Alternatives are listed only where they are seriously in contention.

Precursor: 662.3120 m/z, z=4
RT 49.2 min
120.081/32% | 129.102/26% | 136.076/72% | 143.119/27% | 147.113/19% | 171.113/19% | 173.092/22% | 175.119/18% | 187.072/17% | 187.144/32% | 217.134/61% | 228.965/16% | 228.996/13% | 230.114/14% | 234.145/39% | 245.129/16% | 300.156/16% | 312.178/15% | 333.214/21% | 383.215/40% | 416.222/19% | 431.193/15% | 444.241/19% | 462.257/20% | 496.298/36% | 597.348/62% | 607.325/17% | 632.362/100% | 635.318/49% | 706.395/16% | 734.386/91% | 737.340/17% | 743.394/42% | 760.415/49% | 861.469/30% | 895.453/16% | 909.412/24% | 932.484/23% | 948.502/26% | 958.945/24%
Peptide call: EAPFGEVVVNMHGESSDTYTLAHR
Estimated probability: 90%
Modifications: none
Chemical formula: C114H172N32O39S
Monoisotopic mass: 2645.2180 Da
Mass error: +0.3 ppm
Explained intensity: 40%
Cleavages seen: 10 of 23
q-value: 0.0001
Interpreted peaks:
175.12: y1
312.18: y2
383.22: y3
496.30: y4
597.35: y5
760.42: y6
861.47: y7
737.34: y13²⁺
909.41: y16²⁺
958.95: y17²⁺
743.39: y6-NH3
173.09: a2
431.19: int. PFGE
120.08: Imm-F
136.08: Imm-Y

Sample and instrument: Sample details: organism: Metallosphaera javensis; material: whole cells; treatment: none (host monoculture). Proteins were subjected to digestion with trypsin. Run on Orbitrap Exploris 480, fragmented with HCD.